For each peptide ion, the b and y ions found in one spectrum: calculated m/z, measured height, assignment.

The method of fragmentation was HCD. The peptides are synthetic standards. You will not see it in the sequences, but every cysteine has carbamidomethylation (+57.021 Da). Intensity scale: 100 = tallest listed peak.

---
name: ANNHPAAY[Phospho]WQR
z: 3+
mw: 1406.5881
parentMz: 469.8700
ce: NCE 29
data:
  175.119: 24  # y1
  186.087: 8  # b2
  245.132: 2  # y3++
  303.178: 22  # y2
  402.165: 8  # y5++
  437.189: 4  # b4
  486.210: 35  # y7++
  489.257: 35  # y3
  534.242: 2  # b5
  554.740: 10  # y8++
  605.279: 7  # b6
  611.761: 21  # y9++
  668.783: 27  # y10++
  676.316: 7  # b7
  732.286: 34  # y4
  803.324: 25  # y5
  874.361: 18  # y6
  919.346: 4  # b8
  971.414: 100  # y7

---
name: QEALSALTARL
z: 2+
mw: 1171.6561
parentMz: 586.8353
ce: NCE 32
data:
  132.102: 8  # y1
  258.108: 17  # b2
  288.203: 2  # y2
  329.146: 21  # b3
  359.240: 6  # y3
  442.230: 2  # b4
  460.288: 23  # y4
  521.288: 15  # b10++
  573.372: 28  # y5
  644.409: 35  # y6
  731.441: 100  # y7
  844.525: 32  # y8
  915.562: 52  # y9
  1044.605: 8  # y10

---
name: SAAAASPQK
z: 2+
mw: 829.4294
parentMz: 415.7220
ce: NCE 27
data:
  147.113: 52  # y1
  159.076: 68  # b2
  230.114: 26  # b3
  301.151: 11  # b4
  372.224: 27  # y3
  459.256: 28  # y4
  530.293: 51  # y5
  601.330: 67  # y6
  672.367: 100  # y7

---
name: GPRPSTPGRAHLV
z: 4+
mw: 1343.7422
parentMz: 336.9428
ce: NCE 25
data:
  118.086: 11  # y1
  155.081: 4  # b2
  156.095: 12  # b3++
  231.170: 18  # y2
  248.137: 5  # b5++
  250.485: 6  # y7+++
  298.661: 5  # b6++
  311.183: 33  # b3
  326.698: 3  # y6++
  345.530: 7  # y10+++
  372.200: 6  # b11+++
  375.224: 100  # y7++
  397.563: 22  # y11+++
  408.235: 2  # b4
  425.748: 9  # y8++
  429.914: 23  # y12+++
  453.749: 5  # b9++
  469.264: 5  # y9++
  489.267: 6  # b10++
  495.267: 32  # b5
  517.791: 4  # y10++
  557.797: 25  # b11++
  596.315: 6  # b6
  652.389: 7  # y6
  749.442: 12  # y7

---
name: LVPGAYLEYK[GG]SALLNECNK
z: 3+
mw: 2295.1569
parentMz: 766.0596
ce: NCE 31
data:
  147.113: 8  # y1
  213.160: 41  # b2
  261.156: 14  # y2
  389.182: 41  # y6++
  421.186: 20  # y3
  445.724: 5  # y7++
  550.229: 18  # y4
  645.827: 13  # y10++
  664.272: 80  # y5
  727.359: 13  # y11++
  777.356: 86  # y6
  791.880: 5  # y12++
  848.422: 8  # y13++
  890.440: 57  # y7
  929.954: 7  # y14++
  961.477: 42  # y8
  965.472: 9  # y15++
  993.983: 8  # y16++
  1042.510: 100  # y17++
  1048.509: 81  # y9
  1290.647: 13  # y10
  1453.710: 14  # y11
  1582.753: 10  # y12

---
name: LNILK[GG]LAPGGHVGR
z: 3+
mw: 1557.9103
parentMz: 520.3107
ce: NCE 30
data:
  175.119: 7  # y1
  228.134: 66  # b2
  232.140: 9  # y2
  234.638: 3  # y4++
  263.148: 1  # y5++
  291.659: 2  # y6++
  331.209: 6  # y3
  340.185: 72  # y7++
  341.218: 23  # b3
  375.704: 11  # y8++
  432.246: 4  # y9++
  454.302: 5  # b4
  525.289: 7  # y5
  553.315: 23  # y10++
  582.311: 17  # y6
  609.857: 29  # y11++
  666.399: 14  # y12++
  679.363: 100  # y7
  696.440: 7  # b5
  723.420: 6  # y13++
  750.401: 29  # y8
  809.524: 5  # b6
  863.485: 22  # y9
  880.561: 3  # b7
  1105.623: 3  # y10

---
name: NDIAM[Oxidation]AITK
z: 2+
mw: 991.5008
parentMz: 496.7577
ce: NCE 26
data:
  147.113: 5  # y1
  230.077: 52  # b2
  248.160: 12  # y2
  325.681: 2  # y6++
  343.161: 26  # b3
  361.245: 3  # y3
  382.223: 4  # y7++
  414.198: 2  # b4
  432.282: 8  # y4
  579.317: 19  # y5
  632.271: 1  # b6
  650.354: 100  # y6
  763.438: 44  # y7
  878.465: 8  # y8

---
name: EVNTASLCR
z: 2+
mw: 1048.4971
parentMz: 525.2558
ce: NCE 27
data:
  175.119: 7  # y1
  229.118: 21  # b2
  335.150: 17  # y2
  343.161: 7  # b3
  354.179: 2  # y6++
  411.200: 4  # y7++
  444.209: 4  # b4
  448.234: 20  # y3
  515.246: 2  # b5
  535.266: 100  # y4
  606.303: 76  # y5
  707.350: 41  # y6
  821.393: 83  # y7